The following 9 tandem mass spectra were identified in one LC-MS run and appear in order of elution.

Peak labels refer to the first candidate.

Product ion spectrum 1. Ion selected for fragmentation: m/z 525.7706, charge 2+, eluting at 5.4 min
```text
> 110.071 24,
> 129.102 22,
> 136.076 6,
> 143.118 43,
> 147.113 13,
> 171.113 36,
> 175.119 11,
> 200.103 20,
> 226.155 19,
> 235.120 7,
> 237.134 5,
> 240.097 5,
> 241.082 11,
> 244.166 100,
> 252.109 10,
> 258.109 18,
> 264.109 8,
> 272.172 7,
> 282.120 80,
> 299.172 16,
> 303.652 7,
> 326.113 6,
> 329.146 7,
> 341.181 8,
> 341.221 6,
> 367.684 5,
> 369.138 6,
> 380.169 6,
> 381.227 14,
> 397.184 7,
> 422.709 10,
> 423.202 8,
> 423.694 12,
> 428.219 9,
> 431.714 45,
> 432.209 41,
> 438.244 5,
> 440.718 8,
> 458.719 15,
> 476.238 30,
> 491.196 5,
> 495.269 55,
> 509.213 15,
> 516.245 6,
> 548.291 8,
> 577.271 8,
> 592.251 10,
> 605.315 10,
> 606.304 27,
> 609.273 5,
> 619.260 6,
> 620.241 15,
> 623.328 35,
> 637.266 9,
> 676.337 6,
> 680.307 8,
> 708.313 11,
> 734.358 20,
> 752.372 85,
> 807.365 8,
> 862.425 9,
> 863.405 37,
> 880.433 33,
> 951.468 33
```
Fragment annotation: 147.113 (y1+ +K); 244.166 (y2+ +P); 381.227 (y3+ +H); 438.244 (y4+ +G); 495.269 (y5+ +G); 623.328 (y6+ +Q); 752.372 (y7+ +E); 880.433 (y8+ +Q); 440.718 (y8++); 951.468 (y9+ +A); 476.238 (y9++); 171.113 (b2+ +VA); 299.172 (b3+ +Q); 428.219 (b4+ +E); 807.365 (b8+); 129.102 (y1-H2O+); 226.155 (y2-H2O+); 606.304 (y6-NH3+); 303.652 (y6-NH3++); 734.358 (y7-H2O+); 367.684 (y7-H2O++); 862.425 (y8-H2O+); 863.405 (y8-NH3+); 431.714 (y8-H2O++); 432.209 (y8-NH3++); 143.118 (a2+); 200.103 (int(AQ)); 235.120 (int(HP)); 240.097 (int(QE-H2O)); 252.109 (int(GGH)); 258.109 (int(QE)); 329.146 (int(AQE)); 380.169 (int(QGGH)); 110.071 (imm. H)
Assignment: VAQEQGGHPK (prob. 0.99)
Matched intensity: 72%
Bond coverage: 9 of 9
Protein: Myosin-14 (MYH14, Q7Z406)
Precursor neutral mass: 1049.527 Da

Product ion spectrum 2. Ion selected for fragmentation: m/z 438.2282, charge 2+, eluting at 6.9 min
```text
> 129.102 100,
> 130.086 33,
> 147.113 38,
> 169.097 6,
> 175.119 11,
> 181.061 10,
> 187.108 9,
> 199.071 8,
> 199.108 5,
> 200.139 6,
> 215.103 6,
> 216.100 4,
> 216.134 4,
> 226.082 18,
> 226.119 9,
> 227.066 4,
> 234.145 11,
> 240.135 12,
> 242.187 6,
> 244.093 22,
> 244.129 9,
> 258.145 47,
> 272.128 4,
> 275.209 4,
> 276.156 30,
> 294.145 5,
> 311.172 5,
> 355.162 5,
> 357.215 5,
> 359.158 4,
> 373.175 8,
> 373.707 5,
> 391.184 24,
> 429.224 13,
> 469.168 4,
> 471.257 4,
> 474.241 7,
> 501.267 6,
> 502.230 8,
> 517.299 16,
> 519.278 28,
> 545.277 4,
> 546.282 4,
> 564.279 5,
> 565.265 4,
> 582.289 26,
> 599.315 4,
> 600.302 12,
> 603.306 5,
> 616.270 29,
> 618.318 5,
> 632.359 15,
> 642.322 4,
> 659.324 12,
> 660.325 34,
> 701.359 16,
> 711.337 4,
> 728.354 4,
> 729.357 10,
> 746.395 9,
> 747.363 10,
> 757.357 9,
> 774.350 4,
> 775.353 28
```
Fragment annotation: 147.113 (y1+ +K); 276.156 (y2+ +E); 391.184 (y3+ +D); 519.278 (y4+ +K); 632.359 (y5+ +I); 746.395 (y6+ +N); 373.707 (y6++); 244.093 (b2+ +EN); 600.302 (b5+ +IKD); 129.102 (y1-H2O+); 130.086 (y1-NH3+); 258.145 (y2-H2O+); 373.175 (y3-H2O+); 501.267 (y4-H2O+); 226.082 (b2-H2O+); 227.066 (b2-NH3+); 582.289 (b5-H2O+); 711.337 (b6-H2O+); 216.100 (a2+); 429.224 (p-H2O++); 216.134 (int(KD-CO)); 242.187 (int(IK)); 244.129 (int(KD)); 357.215 (int(IKD)); 471.257 (int(NIKD))
Assignment: ENIKDEK (prob. 0.99)
Matched intensity: 58%
Bond coverage: 6 of 6
Protein: Translocation protein SEC62 (SEC62, Q99442)
Precursor neutral mass: 874.442 Da

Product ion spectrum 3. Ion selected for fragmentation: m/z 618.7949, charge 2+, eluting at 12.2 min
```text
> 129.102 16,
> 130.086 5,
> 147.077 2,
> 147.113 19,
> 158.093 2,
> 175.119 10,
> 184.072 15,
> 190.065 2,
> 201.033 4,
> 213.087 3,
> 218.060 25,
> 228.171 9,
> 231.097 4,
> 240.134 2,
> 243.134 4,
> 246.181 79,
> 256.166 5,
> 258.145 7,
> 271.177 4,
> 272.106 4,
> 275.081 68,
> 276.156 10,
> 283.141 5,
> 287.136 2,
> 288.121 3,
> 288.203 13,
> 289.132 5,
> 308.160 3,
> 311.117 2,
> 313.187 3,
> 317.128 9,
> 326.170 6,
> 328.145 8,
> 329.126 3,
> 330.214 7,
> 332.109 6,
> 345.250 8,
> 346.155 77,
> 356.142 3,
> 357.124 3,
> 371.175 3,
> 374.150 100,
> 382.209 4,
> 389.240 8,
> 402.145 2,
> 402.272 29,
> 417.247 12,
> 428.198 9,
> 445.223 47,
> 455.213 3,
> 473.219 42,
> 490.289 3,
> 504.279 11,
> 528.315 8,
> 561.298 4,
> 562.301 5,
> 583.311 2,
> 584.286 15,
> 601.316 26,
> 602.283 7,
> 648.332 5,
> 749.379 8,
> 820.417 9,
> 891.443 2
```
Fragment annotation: 147.113 (y1+ +K); 504.279 (y5+); 561.298 (y6+ +G); 648.332 (y7+ +S); 749.379 (y8+ +T); 820.417 (y9+ +A); 129.102 (y1-H2O+); 130.086 (y1-NH3+); 147.077 (a2+)
Assignment: SSGNAATSGNAATK (prob. 0.90)
Matched intensity: 9%
Bond coverage: 6 of 13
Protein: Poly(A) polymerase alpha (PAPOLA, P51003)
Precursor neutral mass: 1235.575 Da

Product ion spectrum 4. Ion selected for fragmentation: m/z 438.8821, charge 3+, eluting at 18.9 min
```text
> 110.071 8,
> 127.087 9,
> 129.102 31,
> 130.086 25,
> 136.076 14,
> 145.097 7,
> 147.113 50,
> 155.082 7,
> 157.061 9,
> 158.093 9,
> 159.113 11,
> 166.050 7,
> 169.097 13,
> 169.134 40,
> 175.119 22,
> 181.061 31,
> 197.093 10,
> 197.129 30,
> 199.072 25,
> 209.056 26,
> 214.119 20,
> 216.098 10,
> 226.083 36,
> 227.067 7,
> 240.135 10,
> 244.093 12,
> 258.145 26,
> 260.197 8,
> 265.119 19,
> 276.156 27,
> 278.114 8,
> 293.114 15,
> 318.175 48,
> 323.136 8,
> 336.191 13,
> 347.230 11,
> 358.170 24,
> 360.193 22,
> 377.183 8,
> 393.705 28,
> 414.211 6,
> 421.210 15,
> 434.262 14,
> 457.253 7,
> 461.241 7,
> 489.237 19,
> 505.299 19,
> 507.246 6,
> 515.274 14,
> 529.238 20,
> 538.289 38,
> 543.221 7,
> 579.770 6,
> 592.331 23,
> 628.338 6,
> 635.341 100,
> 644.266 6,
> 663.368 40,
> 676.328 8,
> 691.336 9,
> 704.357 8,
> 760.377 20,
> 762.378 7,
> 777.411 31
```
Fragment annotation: 175.119 (y1+ +R); 515.274 (y4+ +GPW); 336.191 (y5++ +R); 393.705 (y6++ +D); 579.770 (y10++); 414.211 (b4+); 529.238 (b5+ +D); 265.119 (b5++); 644.266 (b6+ +D); 158.093 (y1-NH3+)
Assignment: RGAEDDRGPWR (prob. 0.90)
Matched intensity: 12%
Bond coverage: 6 of 10
Protein: Eukaryotic translation initiation factor 3 subunit A (EIF3A, Q14152)
Precursor neutral mass: 1313.624 Da

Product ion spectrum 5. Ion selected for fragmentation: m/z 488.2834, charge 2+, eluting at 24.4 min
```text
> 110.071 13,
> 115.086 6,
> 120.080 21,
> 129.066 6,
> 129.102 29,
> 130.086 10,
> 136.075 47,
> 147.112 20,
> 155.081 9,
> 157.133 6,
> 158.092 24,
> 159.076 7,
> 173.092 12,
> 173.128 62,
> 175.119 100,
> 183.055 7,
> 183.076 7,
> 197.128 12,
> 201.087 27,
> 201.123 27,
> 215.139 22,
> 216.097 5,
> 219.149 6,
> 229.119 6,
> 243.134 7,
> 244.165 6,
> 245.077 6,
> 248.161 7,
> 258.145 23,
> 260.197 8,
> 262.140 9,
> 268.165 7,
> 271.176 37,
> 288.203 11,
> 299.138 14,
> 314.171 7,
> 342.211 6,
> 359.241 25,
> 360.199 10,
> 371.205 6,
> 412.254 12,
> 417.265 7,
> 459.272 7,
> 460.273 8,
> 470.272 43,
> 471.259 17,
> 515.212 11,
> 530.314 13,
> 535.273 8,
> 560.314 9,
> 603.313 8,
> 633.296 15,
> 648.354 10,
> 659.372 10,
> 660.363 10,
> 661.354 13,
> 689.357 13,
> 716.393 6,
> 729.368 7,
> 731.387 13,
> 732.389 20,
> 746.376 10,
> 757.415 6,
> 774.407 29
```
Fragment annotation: 175.119 (y1+ +R); 288.203 (y2+ +I); 661.354 (y6+); 560.314 (b6+); 158.092 (y1-NH3+); 271.176 (y2-NH3+)
Assignment: KVSTSGQIR (prob. 0.98)
Matched intensity: 20%
Bond coverage: 4 of 8
Precursor neutral mass: 974.552 Da

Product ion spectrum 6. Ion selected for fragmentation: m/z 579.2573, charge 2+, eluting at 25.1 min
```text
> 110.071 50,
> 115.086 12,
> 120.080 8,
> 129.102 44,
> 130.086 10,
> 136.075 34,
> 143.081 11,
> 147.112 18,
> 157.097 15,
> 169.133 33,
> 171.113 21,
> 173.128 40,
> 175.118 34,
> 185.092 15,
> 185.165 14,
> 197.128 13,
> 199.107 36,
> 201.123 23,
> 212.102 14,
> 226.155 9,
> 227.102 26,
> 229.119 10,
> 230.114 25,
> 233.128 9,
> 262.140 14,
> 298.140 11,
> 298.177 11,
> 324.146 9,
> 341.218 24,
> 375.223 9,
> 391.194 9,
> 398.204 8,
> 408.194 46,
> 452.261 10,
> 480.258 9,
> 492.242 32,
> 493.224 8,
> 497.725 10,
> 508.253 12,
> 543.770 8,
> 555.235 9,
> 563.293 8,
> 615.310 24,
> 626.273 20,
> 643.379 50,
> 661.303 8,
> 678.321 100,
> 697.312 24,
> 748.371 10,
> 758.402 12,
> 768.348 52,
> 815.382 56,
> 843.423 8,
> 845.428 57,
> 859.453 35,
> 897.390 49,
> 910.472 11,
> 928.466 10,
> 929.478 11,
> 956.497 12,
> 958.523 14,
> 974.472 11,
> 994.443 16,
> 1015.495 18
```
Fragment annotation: 175.118 (y1+ +R); 555.235 (y4+ +C[Carbamidomethyl]YG); 626.273 (y5+ +A); 697.312 (y6+ +A); 768.348 (y7+ +A); 897.390 (y8+ +E); 994.443 (y9+ +P); 497.725 (y9++); 233.128 (a2+); 136.075 (imm. Y)
Assignment: YPEAAAC[Carbamidomethyl]YGR (prob. 0.99)
Matched intensity: 19%
Bond coverage: 7 of 9
Protein: E3 ubiquitin-protein ligase CHIP (STUB1, Q9UNE7)
Precursor neutral mass: 1156.500 Da
Likely also present: TPVTDPATGAVK/2 at m/z 578.81, with 147.112 (y1+); 199.107 (b2+); 298.177 (b3+); 643.379 (y7+); 758.402 (y8+); 859.453 (y9+); 958.523 (y10+)

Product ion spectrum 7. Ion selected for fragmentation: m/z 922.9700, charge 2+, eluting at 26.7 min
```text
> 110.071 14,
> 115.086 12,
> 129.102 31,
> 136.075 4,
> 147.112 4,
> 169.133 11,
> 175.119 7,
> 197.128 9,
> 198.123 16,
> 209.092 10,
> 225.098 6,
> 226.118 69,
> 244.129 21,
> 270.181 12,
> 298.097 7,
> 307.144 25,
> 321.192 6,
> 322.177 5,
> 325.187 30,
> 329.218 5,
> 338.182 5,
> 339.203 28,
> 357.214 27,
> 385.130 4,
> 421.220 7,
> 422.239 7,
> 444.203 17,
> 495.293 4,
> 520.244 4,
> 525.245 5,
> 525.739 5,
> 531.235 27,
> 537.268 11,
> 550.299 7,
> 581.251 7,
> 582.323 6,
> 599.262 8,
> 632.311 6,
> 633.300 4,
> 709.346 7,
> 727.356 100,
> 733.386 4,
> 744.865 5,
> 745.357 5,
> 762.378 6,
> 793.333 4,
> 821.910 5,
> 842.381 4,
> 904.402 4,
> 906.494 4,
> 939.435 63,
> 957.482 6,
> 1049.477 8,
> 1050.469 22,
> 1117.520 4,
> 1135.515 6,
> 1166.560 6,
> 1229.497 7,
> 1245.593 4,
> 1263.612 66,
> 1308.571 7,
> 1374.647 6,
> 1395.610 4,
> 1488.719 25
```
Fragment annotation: 147.112 (y1+ +K); 307.144 (y2+ +C[Carbamidomethyl]); 444.203 (y3+ +H); 531.235 (y4+ +S); 727.356 (y6+ +PV); 842.381 (y7+ +D); 939.435 (y8+ +P); 1166.560 (y10+ +VQ); 1263.612 (y11+ +P); 632.311 (y11++); 1488.719 (y13+ +PQ); 744.865 (y13++); 244.129 (b2+ +DK); 357.214 (b3+ +L); 582.323 (b5+ +PQ); 906.494 (b8+ +PVQ); 129.102 (y1-H2O+); 709.346 (y6-H2O+); 1049.477 (y9-H2O+); 1050.469 (y9-NH3+); 525.245 (y9-H2O++); 525.739 (y9-NH3++); 1245.593 (y11-H2O+); 1374.647 (y12-NH3+); 226.118 (b2-H2O+); 339.203 (b3-H2O+); 329.218 (a3+); 169.133 (int(PV-CO)); 197.128 (int(PV)); 225.098 (int(SH)); 298.097 (int(HC[Carbamidomethyl])); 325.187 (int(QPV)); 385.130 (int(SHC[Carbamidomethyl])); 421.220 (int(PVSH)); 422.239 (int(PQPV)); 537.268 (int(PVQPD)); 550.299 (int(PQPVQ)); 581.251 (int(PVSHC[Carbamidomethyl])); 633.300 (int(PDPVSH)); 110.071 (imm. H)
Assignment: DKLPQPVQPDPVSHC[Carbamidomethyl]K (prob. 0.99)
Matched intensity: 83%
Bond coverage: 11 of 15
Protein: Integrin beta-1 (ITGB1, P05556)
Precursor neutral mass: 1843.925 Da

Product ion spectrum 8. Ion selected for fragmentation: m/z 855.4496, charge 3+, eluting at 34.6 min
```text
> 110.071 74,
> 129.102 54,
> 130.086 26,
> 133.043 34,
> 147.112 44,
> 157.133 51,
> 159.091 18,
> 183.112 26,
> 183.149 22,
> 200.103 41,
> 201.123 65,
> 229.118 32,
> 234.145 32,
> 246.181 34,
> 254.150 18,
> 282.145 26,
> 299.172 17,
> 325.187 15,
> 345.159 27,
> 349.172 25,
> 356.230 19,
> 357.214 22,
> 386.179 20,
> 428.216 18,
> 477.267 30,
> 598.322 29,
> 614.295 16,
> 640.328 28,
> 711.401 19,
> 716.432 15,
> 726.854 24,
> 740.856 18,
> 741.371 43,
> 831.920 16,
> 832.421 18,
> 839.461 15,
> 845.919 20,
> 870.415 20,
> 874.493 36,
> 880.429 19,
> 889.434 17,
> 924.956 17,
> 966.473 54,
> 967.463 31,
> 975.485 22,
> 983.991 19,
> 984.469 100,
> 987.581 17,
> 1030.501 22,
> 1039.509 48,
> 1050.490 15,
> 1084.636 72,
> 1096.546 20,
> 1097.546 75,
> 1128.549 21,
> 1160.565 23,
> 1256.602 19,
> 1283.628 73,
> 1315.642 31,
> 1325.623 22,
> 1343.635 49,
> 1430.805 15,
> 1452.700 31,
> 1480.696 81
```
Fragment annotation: 147.112 (y1+ +K); 246.181 (y2+ +V); 716.432 (y6+); 874.493 (y8+ +SA); 987.581 (y9+ +L); 1084.636 (y10+ +P); 839.461 (y15++); 345.159 (b3+ +ALC[Carbamidomethyl]); 1128.549 (b10+); 1256.602 (b11+ +Q); 1343.635 (b12+ +S); 1480.696 (b13+ +H); 740.856 (b13++); 845.919 (b15++ +PL); 889.434 (b16++ +S); 924.956 (b17++ +A); 975.485 (b18++ +T); 1039.509 (b19++ +Q); 129.102 (y1-H2O+); 130.086 (y1-NH3+); 356.230 (y3-H2O+); 357.214 (y3-NH3+); 1325.623 (b12-H2O+); 880.429 (b16-H2O++); 966.473 (b18-H2O++); 1030.501 (b19-H2O++); 157.133 (a2+); 1315.642 (a12+); 1452.700 (a13+); 183.112 (int(LS-H2O)); 201.123 (int(LS)); 598.322 (int(PLSATQ)); 110.071 (imm. H); 133.043 (imm. C(cam))
Assignment: ALC[Carbamidomethyl]AEADRLQQSHPLSATQIQVK (prob. 0.99)
Matched intensity: 57%
Bond coverage: 14 of 22
Protein: Spectrin alpha chain, non-erythrocytic 1 (SPTAN1, Q13813)
Precursor neutral mass: 2563.327 Da

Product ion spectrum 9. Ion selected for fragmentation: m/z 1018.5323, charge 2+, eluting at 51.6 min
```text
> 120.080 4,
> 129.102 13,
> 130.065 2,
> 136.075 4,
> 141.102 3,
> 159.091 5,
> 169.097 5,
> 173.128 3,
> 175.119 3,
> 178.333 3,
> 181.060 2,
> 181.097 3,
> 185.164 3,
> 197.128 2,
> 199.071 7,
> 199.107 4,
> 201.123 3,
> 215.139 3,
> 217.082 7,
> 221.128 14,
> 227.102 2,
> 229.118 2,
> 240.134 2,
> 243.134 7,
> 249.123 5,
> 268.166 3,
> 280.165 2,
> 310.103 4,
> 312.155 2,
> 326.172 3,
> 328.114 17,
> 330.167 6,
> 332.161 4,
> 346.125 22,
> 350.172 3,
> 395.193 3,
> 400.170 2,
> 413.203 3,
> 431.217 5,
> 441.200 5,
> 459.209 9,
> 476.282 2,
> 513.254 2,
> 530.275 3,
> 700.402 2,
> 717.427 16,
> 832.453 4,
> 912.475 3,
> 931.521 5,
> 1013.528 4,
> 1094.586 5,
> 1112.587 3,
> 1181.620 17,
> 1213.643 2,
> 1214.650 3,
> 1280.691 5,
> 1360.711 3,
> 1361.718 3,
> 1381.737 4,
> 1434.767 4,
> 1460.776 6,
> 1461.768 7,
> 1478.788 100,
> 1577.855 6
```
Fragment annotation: 175.119 (y1+ +R); 1478.788 (y12+); 1577.855 (y13+ +V); 201.123 (b2+ +TV); 330.167 (b3+ +E); 459.209 (b4+ +E); 1460.776 (y12-H2O+); 1461.768 (y12-NH3+); 312.155 (b3-H2O+); 441.200 (b4-H2O+); 173.128 (a2+); 431.217 (a4+); 136.075 (imm. Y)
Assignment: TVEEVYVEM[Oxidation]LKPRDGVR (prob. 0.90)
Matched intensity: 39%
Bond coverage: 5 of 16
Protein: Disks large homolog 5 (DLG5, Q8TDM6)
Precursor neutral mass: 2035.050 Da

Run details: Sample: Homo sapiens. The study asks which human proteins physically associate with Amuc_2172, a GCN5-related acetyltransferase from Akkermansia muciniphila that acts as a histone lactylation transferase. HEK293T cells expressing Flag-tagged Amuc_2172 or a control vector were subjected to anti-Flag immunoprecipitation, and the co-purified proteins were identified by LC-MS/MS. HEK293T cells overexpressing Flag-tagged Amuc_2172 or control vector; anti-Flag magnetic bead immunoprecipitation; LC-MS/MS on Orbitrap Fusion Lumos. Cleaved with trypsin. Run on Orbitrap Fusion Lumos, fragmented with HCD.